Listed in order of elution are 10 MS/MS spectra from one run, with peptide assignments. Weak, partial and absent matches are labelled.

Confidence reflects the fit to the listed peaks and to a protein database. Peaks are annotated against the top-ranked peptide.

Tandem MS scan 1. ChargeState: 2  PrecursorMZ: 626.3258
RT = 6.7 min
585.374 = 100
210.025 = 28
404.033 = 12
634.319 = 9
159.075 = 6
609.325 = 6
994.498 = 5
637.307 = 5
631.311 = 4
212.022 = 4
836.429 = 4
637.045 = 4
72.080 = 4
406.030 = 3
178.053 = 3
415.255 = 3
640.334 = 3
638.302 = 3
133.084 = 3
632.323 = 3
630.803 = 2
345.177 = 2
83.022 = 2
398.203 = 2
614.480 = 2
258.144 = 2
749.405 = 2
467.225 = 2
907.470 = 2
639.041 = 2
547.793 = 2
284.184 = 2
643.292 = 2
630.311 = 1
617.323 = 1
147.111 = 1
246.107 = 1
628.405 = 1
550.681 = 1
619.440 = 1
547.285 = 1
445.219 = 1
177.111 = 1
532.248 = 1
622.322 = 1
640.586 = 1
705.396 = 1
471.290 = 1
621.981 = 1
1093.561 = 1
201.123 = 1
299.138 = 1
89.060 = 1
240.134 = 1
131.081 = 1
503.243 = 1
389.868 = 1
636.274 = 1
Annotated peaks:
- b2+, 159.075
- y10+, 994.498
- y8+, 836.429
- V immonium, 72.080
- b4+, 345.177
- b5-H2O+, 398.203
- b3+, 258.144
- y7+, 749.405
- y9+, 907.470
- b8-H2O+, 643.292
- precursor-H2O++, 617.323
- y1+, 147.111
- y11++, 547.285
- y11+, 1093.561
- b3-H2O+, 240.134
- a2+, 131.081
- b6+, 503.243
Rank 1: SAVSASGTTETLK
Est. probability: 0.90
Calculated monoisotopic mass: 1250.6354 Da

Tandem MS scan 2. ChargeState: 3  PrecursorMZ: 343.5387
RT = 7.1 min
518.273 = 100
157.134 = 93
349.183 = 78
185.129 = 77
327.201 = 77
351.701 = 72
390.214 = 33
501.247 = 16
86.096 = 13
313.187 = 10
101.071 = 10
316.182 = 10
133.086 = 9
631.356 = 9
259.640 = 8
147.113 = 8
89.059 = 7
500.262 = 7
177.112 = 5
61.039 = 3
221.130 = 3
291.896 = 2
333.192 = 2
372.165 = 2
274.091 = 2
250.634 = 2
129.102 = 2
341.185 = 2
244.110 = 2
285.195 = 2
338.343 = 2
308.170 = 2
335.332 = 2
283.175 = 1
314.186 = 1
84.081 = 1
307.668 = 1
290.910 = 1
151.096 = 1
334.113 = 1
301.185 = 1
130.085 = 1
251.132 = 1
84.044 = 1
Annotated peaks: none made
Rank 1: none found

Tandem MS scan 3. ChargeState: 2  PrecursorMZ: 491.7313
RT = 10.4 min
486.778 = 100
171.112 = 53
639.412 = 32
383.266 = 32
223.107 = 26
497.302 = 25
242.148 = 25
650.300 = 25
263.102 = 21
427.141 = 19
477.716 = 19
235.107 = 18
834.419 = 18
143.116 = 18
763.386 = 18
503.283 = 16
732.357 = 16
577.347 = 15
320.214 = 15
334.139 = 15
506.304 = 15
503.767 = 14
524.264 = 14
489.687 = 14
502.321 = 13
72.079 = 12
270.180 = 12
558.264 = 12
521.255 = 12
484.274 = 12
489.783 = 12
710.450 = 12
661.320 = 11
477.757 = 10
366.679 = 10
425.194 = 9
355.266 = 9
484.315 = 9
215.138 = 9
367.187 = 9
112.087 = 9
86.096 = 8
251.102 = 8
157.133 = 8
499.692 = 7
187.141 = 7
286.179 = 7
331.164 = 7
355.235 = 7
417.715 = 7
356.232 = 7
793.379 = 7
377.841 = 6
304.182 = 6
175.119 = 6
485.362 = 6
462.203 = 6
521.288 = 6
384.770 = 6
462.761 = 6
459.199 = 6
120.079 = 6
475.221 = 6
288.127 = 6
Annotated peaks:
- a2+, 223.107
- y6+, 732.357
- y4+, 524.264
- V immonium, 72.079
- b5+, 558.264
- y5+, 661.320
- y6++, 366.679
- y3+, 425.194
- R-NH3 immonium, 112.087
- b2+, 251.102
- y5++, 331.164
- y1+, 175.119
- b4+, 459.199
- F immonium, 120.079
Rank 1: SYAHVFCR
Est. probability: 0.75

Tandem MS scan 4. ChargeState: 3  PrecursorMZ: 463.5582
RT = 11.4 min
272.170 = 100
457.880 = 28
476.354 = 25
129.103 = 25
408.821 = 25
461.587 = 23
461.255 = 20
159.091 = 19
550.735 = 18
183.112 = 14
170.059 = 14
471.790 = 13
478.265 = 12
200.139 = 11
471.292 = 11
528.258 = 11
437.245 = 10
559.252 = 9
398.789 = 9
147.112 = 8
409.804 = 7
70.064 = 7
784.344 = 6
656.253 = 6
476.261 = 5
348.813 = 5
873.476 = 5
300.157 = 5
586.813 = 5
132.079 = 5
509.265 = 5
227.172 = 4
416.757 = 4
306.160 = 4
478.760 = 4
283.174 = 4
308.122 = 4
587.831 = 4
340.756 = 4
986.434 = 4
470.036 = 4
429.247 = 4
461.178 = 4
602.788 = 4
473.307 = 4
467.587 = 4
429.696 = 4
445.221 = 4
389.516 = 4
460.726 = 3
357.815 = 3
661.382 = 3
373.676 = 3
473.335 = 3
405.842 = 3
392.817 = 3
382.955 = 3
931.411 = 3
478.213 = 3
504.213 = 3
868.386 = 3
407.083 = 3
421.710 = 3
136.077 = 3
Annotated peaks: none made
Rank 1: unidentified

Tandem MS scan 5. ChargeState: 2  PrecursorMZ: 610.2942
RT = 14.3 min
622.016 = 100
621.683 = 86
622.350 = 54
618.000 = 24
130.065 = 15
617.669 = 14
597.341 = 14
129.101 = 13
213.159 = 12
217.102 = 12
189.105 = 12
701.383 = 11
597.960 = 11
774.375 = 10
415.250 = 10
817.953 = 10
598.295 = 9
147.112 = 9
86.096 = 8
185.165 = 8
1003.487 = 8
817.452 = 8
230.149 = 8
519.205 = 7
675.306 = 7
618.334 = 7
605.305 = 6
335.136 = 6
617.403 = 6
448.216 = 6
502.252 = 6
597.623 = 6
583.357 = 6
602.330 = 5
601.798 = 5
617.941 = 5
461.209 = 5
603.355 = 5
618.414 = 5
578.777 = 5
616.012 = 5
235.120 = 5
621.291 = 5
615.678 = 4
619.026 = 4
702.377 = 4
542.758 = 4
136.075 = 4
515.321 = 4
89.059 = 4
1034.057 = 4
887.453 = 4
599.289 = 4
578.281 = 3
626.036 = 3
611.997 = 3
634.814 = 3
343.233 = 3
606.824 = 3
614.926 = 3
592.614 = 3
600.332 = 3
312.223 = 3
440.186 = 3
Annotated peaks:
- y1-H2O+, 129.101
- b2+, 217.102
- a2+, 189.105
- y7+, 701.383
- y1+, 147.112
- L/I immonium, 86.096
- y10+, 1003.487
- b5+, 519.205
- y10++, 502.252
- y5+, 515.321
Rank 1: CIGNMGEPASLK
Est. probability: 0.25

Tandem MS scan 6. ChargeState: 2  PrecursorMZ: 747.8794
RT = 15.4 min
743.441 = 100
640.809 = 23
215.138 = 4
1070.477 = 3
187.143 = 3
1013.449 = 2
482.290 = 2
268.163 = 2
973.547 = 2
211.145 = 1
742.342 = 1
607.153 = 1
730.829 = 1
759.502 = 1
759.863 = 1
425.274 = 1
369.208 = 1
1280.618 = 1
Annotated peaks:
- y12++, 640.809
- b2+, 215.138
- y10+, 1070.477
- a2+, 187.143
- y9+, 1013.449
- b5+, 482.290
- PLG internal, 268.163
- y6+, 742.342
- b4+, 425.274
- y12+, 1280.618
Rank 1: TLPLGPSSSSYETR
Est. probability: 0.85
Calculated monoisotopic mass: 1493.7362 Da

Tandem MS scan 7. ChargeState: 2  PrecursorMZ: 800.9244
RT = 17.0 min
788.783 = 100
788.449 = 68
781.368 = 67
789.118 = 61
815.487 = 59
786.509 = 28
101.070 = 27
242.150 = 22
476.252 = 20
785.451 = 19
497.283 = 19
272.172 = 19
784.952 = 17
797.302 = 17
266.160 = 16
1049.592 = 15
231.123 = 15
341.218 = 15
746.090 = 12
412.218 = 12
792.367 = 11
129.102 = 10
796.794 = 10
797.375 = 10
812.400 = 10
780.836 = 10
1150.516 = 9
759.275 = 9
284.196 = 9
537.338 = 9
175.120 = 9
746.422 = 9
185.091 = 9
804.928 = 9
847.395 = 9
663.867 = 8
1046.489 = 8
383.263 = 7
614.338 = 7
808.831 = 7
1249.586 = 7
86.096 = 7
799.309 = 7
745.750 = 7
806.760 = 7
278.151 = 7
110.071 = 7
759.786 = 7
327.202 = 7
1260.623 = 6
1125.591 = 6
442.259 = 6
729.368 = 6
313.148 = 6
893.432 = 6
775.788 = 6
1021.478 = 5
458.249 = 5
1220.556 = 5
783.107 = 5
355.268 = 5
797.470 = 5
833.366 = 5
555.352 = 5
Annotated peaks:
- Q immonium, 101.070
- b2+, 242.150
- y4+, 476.252
- b3+, 341.218
- b5-H2O+, 537.338
- y8+, 847.395
- y10+, 1046.489
- L/I immonium, 86.096
- y2+, 278.151
- y12+, 1260.623
- b11+, 1125.591
- b4+, 442.259
- y4-H2O+, 458.249
- b5+, 555.352
Rank 1: IQVTIQAGDQAPTKM
Est. probability: 0.85
Calculated monoisotopic mass: 1599.8290 Da

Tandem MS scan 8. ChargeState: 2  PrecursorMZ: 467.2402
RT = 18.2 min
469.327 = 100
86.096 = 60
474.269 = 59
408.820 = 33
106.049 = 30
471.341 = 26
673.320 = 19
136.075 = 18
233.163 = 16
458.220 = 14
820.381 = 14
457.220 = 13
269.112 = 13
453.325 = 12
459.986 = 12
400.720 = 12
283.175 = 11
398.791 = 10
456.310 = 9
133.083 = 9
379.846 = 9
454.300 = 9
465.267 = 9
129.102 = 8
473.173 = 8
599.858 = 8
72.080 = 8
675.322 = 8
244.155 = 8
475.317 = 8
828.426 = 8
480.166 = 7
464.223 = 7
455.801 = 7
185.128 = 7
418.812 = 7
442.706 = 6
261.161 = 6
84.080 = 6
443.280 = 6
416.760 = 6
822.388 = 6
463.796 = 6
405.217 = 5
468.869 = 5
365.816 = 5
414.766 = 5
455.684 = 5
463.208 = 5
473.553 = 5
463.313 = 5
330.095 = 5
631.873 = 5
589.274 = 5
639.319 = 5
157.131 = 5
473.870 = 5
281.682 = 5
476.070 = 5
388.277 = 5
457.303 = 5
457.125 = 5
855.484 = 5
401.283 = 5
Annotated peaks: none made
Rank 1: none found

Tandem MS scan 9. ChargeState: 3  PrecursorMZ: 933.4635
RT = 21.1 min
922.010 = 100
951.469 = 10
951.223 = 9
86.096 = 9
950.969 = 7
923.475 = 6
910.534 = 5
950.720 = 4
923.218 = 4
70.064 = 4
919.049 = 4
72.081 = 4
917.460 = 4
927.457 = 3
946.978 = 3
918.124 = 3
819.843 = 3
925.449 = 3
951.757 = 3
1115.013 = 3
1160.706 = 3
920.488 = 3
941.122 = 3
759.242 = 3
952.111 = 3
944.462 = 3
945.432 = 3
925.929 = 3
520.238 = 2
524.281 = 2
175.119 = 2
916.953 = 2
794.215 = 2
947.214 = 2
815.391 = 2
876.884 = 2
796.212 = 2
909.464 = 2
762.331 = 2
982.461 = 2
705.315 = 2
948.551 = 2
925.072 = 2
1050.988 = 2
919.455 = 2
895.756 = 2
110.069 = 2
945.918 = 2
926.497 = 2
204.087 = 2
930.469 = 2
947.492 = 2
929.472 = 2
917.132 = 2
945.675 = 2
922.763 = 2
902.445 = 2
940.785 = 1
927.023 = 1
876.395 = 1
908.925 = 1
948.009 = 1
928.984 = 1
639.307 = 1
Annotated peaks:
- L/I immonium, 86.096
- V immonium, 72.081
- precursor-H2O+++, 927.457
- y13++, 819.843
- y18++, 1115.013
- b10+, 1160.706
- y15++, 925.929
- y4+, 524.281
- y1+, 175.119
- y12++, 762.331
- y16++, 982.461
- y11++, 705.315
- b8+, 948.551
- y17++, 1050.988
- H immonium, 110.069
- y14++, 876.395
- y5+, 639.307
Rank 1: IIETLQHIVLN[Deamidated]NQQDFHDDVSYR
Est. probability: 0.80
Could also be: IIETLQHIVLNN[Deamidated]QQDFHDDVSYR, 0.15
These differ only in where the modification sits.

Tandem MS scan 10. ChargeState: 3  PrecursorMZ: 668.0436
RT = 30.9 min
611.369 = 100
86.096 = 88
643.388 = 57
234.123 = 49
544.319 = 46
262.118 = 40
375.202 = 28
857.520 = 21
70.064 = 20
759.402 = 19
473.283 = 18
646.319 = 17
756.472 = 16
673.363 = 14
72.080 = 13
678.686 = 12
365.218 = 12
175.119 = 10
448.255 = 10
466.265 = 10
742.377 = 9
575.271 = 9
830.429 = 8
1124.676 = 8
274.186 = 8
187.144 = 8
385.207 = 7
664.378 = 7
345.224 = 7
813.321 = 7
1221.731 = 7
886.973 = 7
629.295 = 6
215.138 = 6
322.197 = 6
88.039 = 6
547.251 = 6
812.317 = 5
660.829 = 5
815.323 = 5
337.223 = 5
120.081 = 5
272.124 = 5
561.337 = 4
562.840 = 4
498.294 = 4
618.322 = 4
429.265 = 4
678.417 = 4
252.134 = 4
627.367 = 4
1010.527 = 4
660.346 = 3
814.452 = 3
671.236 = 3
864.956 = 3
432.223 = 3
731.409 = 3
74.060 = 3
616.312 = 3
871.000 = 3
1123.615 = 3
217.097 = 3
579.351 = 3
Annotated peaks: none made
Rank 1: no confident match

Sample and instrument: The digestion used trypsin. Fragmented by CID.